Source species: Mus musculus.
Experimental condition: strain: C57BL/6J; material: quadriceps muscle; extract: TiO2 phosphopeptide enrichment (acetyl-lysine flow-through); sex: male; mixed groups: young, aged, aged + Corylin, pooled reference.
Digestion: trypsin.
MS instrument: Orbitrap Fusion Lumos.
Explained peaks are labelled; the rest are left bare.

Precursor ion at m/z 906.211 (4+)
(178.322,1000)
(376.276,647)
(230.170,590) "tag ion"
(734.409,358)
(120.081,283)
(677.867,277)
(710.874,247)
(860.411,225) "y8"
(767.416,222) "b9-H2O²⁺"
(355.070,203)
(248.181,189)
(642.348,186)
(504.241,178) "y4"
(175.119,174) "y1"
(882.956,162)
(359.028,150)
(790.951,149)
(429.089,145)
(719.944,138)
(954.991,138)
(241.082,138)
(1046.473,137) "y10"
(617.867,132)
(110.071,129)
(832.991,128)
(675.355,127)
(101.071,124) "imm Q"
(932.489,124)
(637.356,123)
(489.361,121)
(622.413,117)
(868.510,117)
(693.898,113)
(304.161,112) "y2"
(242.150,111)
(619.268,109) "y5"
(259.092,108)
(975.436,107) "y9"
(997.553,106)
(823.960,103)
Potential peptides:
* [TMT6plex]-M[Oxidation]VALM[Dioxidation]QEK[TMT6plex]NDLQLQVQAEADGLADAEER | unlikely, 35%